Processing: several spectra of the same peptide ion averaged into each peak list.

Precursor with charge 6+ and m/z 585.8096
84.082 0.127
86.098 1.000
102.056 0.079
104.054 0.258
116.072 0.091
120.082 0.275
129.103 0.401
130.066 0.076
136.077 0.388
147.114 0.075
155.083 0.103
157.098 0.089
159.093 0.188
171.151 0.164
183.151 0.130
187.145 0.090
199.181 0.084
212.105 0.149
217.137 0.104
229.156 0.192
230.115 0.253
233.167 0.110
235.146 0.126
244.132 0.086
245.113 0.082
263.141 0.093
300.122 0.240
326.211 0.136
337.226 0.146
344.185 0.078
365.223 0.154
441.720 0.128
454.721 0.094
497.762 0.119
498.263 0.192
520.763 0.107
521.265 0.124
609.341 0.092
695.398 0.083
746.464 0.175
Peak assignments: 84.082 imm K-NH3; 86.098 imm L/I; 102.056 imm E; 104.054 imm M; 120.082 imm F; 129.103 y1-H2O; 136.077 imm Y; 147.114 y1; 155.083 int(GP); 159.093 imm W; 212.105 int(PN); 217.137 y5+++; 233.167 a2; 365.223 y6-NH3++; 695.398 y11++; 746.464 y6
Proposed sequence: FLNTLYTMGPSPEPNMTILWSEKLPLNFKK (confidence 60%); else something unlisted (confidence 40%)

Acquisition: The material is from Escherichia coli. Spectra were acquired by HCD fragmentation.